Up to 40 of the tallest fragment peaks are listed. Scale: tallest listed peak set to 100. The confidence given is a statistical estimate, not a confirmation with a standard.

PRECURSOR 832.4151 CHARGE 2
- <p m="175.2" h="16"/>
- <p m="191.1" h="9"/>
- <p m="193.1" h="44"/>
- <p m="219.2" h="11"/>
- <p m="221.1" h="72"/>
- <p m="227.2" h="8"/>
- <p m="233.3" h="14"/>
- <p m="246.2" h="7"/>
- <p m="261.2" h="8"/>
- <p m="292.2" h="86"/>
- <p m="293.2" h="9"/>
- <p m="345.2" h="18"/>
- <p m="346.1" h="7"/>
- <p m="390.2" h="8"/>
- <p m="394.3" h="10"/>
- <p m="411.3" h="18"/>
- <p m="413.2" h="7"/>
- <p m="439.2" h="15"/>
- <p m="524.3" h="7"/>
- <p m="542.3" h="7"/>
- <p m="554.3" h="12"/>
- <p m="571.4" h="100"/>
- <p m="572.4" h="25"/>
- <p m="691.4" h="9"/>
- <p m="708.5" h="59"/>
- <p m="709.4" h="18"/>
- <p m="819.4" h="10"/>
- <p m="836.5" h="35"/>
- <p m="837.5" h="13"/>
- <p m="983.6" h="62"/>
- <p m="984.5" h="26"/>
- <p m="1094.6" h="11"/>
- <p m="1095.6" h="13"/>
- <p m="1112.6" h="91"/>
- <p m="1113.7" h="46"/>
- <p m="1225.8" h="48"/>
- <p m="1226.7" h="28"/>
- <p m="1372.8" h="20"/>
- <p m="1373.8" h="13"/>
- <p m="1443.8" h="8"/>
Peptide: GYAFIEFQHPEVAR
Estimated probability: 99%
PTMs: none | Formula: C78H110N20O21 | Theoretical neutral mass: 1662.8154 Da | Intensity explained: 90% | Bonds covered: 11 of 13 | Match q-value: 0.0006 | From protein: Uncharacterized protein (CHLRE_08g368500v5, A8J450) | Residues: 66-79 | Organism: Chlamydomonas reinhardtii | Measured neutral mass: 1662.816 Da | Order taken from the database: G1-Y2, P10-E11
Annotated peaks:
- <p m="175.2" h="16"/> <y1>
- <p m="191.1" h="9"/> <?>
- <p m="193.1" h="44"/> <a2>
- <p m="219.2" h="11"/> <?>
- <p m="221.1" h="72"/> <b2>
- <p m="227.2" h="8"/> <?>
- <p m="233.3" h="14"/> <?>
- <p m="246.2" h="7"/> <y2>
- <p m="261.2" h="8"/> <?>
- <p m="292.2" h="86"/> <b3>
- <p m="293.2" h="9"/> <?>
- <p m="345.2" h="18"/> <y3>
- <p m="346.1" h="7"/> <?>
- <p m="390.2" h="8"/> <?>
- <p m="394.3" h="10"/> <?>
- <p m="411.3" h="18"/> <a4>
- <p m="413.2" h="7"/> <?>
- <p m="439.2" h="15"/> <b4>
- <p m="524.3" h="7"/> <a5>
- <p m="542.3" h="7"/> <?>
- <p m="554.3" h="12"/> <y5-NH3>
- <p m="571.4" h="100"/> <y5>
- <p m="572.4" h="25"/> <y5 iso1>
- <p m="691.4" h="9"/> <y6-NH3>
- <p m="708.5" h="59"/> <y6>
- <p m="709.4" h="18"/> <y6 iso1>
- <p m="819.4" h="10"/> <y7-NH3>
- <p m="836.5" h="35"/> <y7>
- <p m="837.5" h="13"/> <y7 iso1>
- <p m="983.6" h="62"/> <y8>
- <p m="984.5" h="26"/> <y8 iso1>
- <p m="1094.6" h="11"/> <y9-H2O>
- <p m="1095.6" h="13"/> <y9-NH3>
- <p m="1112.6" h="91"/> <y9>
- <p m="1113.7" h="46"/> <y9 iso1>
- <p m="1225.8" h="48"/> <y10>
- <p m="1226.7" h="28"/> <y10 iso1>
- <p m="1372.8" h="20"/> <y11>
- <p m="1373.8" h="13"/> <y11 iso1>
- <p m="1443.8" h="8"/> <y12>

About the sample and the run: Sample origin: Chlamydomonas reinhardtii. Sample conditions: material: cells; genotype: expressing Venus-3xFLAG-tagged chloroplast protein; treatment: anti-FLAG affinity purification; medium: TP medium, air bubbling, 150 umol photons m-2 s-1 light; extract: FLAG pull-down eluate, in-gel tryptic digest. Proteolytic enzyme: trypsin. Instrument of acquisition: Orbitrap Fusion Lumos. Fragment masses are of low resolution, good to about 0.5 m/z.